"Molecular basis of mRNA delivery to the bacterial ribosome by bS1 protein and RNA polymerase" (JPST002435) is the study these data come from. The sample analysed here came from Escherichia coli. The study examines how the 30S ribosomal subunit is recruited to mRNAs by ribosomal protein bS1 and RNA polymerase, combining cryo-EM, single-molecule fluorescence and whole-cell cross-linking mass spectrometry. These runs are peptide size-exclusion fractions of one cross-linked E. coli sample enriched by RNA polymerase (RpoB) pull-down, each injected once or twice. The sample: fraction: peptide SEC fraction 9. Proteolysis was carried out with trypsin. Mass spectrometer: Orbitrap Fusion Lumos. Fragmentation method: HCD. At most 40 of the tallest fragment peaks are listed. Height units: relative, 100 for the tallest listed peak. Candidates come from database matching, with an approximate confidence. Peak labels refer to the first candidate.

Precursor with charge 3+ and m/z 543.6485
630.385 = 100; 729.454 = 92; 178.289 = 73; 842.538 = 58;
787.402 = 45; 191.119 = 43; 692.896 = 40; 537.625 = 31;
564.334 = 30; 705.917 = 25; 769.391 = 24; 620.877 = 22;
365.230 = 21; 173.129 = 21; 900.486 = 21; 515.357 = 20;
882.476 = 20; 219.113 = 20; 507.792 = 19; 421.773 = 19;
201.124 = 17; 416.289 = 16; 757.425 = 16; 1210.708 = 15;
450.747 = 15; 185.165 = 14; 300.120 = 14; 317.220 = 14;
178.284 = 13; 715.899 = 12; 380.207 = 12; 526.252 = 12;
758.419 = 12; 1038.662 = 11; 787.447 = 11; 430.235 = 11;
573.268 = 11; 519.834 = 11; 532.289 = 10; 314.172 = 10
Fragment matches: 317.220 = y3+ +VAK, 416.289 = y4+ +V, 515.357 = y5+ +V, 630.385 = y6+ +D, 729.454 = y7+ +V, 365.230 = y7++, 842.538 = y8+ +L, 421.773 = y8++, 1038.662 = y10+ +PV, 519.834 = y10++, 1210.708 = y12+ +DG, 705.917 = y14++ +SI, 219.113 = b2+ +AF, 787.402 = b8+, 900.486 = b9+ +L, 201.124 = y2-NH3+, 573.268 = b6-H2O+, 769.391 = b8-H2O+, 882.476 = b9-H2O+, 191.119 = a2+, 314.172 = int. VDV
What it could be:
* AFSIDGPVLVDVVVAK (very high)
Mods: none | Theoretical neutral mass: 1627.9185 Da | Mass error: +3.2 ppm | Share of listed intensity explained: 61% | Bond coverage: 9 of 15 | Protein match: Pyruvate dehydrogenase [ubiquinone] (poxB, P07003) | Residues: 514-529 | Neutral mass: 1627.924 Da | Residues whose order the peaks leave open: A1-F2, S3-I4, D5-G6, P7-V8, V14-K16